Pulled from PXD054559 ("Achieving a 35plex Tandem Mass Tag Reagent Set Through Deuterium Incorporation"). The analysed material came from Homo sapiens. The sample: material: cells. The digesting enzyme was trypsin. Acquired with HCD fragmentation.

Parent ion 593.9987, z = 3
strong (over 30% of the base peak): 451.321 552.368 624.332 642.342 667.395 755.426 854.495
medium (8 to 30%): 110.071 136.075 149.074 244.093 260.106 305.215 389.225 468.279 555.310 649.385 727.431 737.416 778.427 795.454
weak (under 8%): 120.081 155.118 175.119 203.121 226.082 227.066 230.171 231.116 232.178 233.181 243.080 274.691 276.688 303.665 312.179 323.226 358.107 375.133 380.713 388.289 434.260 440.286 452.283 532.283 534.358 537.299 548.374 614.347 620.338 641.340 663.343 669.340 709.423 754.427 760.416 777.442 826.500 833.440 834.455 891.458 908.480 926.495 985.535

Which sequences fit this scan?
(tmtpro)-YSSIVMQDTK(tmtpro) (confidence 99%)

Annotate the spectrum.
b4 755.426 | b3 642.342 | b5 854.495 | y1 451.321 | y3 667.395 | y2 552.368 | b3-H2O 624.332 | a4 727.431 | b4-H2O 737.416 | y4-NH3 778.427 | y4 795.454 | b1 468.279 | b2 555.310 | whole tag 305.215 | int MQ 260.106 | Imm-Y 136.075 | y4-H2O 2+ 389.225 | y3-H2O 649.385 | int QD 244.093 | a3 614.347 | y5 926.495 | int VM-CO 203.121 | int MQD 375.133 | a5 826.500 | y4-H2O 777.442 | b6 985.535 | b2-H2O 537.299 | a1 440.286 | y2-H2O 534.358 | int VM 231.116 | y5-H2O 908.480 | y2 2+ 276.688